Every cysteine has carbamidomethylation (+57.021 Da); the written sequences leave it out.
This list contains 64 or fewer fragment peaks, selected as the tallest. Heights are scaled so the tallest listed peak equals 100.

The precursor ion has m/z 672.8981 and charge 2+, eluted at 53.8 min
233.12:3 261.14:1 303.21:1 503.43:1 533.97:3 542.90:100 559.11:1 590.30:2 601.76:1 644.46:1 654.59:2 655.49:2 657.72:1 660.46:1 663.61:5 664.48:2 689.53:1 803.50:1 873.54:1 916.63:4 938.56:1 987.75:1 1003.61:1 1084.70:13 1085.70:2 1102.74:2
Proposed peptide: FIPAGSVVLEGKK [strong]
Mods: none; Elemental formula: C63H105N15O17; Calculated monoisotopic mass: 1343.7813 Da; Matched intensity: 82%; Bond coverage: 2 of 12; Protein: Uncharacterized protein (NWMN_0685, A0A0H3K7J3); Position in protein: 164-176; Protein's organism: Staphylococcus aureus; Precursor neutral mass: 1343.782 Da
Peak labels: 233.12 -> a2 | 533.97 -> y11-H2O^2 | 542.90 -> y11^2 | 654.59 -> b7-H2O | 916.63 -> y9 | 1084.70 -> y11 | 1085.70 -> y11 13C

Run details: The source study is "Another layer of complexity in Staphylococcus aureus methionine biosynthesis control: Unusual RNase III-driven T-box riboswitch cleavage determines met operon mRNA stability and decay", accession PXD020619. The analysed material came from Staphylococcus aureus subsp. aureus str. Newman. Experimental condition: strain: Newman; material: cells; medium: chemically defined medium without methionine; treatment: methionine addition after methionine deprivation; dose: 10 mM methionine; time: 240 min after methionine addition; method: Orbitrap Elite, label-free. Proteolysis: trypsin. MS/MS fragmentation: CID. The fragment scans are low resolution (about ±0.5 m/z).